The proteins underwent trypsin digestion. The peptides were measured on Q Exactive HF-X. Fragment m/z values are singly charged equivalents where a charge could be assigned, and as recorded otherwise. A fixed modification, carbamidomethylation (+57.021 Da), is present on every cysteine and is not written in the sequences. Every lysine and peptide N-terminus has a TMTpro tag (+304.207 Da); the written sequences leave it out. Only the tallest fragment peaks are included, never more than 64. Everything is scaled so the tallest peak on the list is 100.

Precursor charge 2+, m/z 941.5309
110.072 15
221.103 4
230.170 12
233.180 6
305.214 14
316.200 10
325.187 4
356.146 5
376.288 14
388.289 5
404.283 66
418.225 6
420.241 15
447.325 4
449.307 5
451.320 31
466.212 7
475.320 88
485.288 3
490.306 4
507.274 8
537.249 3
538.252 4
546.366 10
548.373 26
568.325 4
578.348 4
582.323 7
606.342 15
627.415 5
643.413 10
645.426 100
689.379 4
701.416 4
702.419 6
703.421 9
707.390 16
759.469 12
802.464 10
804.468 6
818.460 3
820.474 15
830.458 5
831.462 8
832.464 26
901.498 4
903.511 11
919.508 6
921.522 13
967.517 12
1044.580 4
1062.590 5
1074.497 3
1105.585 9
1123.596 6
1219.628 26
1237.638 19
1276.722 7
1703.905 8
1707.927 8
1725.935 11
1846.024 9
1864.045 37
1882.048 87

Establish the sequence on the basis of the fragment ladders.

The precursor m/z of 941.5309 at charge 2+ translates to a neutral mass of 1881.047 Da.

y series, read from the C-terminus, beginning at water plus a proton (19.018):
y1 451.320: +432.302 = K(+304.21)
y2 548.373: +97.053 = P
y3 645.426: +97.053 = P
y4 759.469: +114.043 = N
y6 1062.590: +303.121 = maybe M(+15.99) + R; order not shown
y8 1276.722: +214.132 = maybe L/I + T; order not shown
The gap from the last y ion to the whole peptide (MH+) is 605.33, which corresponds to maybe D + W, after taking off the terminal +304.21; order not shown

b-ion series, N-terminus onward, starting at 1.007 (a proton):
b1 420.241: +419.234 = D with the terminal +304.21
b2 507.274: +87.033 = S
b3 606.342: +99.068 = V
b4 707.390: +101.048 = T
b5 820.474: +113.084 = L/I
b6 921.522: +101.048 = T
b ion 1123.596: +202.074 = maybe A + M, or D + S; order not shown
b ion 1237.638: +114.042 = N
The whole peptide (MH+ - H2O) lies 626.41 above the last b ion, matching an open gap

From these steps alone: DSVTLT[202.074]NPPK. Mass does not tell L from I, so L stands for either.

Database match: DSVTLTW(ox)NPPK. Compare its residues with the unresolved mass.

The gap of 202.074 is W(ox), calculated 202.074.
The peptide's calculated mass is 1881.049 Da.

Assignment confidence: 0.90
Marked peaks: 645.426 [y3], 1882.048 [p], 451.320 [y1], 1219.628 [b8-H2O], 548.373 [y2], 1237.638 [b8], 707.390 [b4], 820.474 [b5], 420.241 [b1], 606.342 [b3], 305.214 [tag ion], 921.522 [b6], 759.469 [y4], 903.511 [b6-H2O], 802.464 [b5-H2O], 1105.585 [b7-H2O], 507.274 [b2], 1276.722 [y8], 1123.596 [b7], 627.415 [y3-H2O], 1062.590 [y6], 578.348 [a3], 689.379 [b4-H2O], 1044.580 [y6-H2O]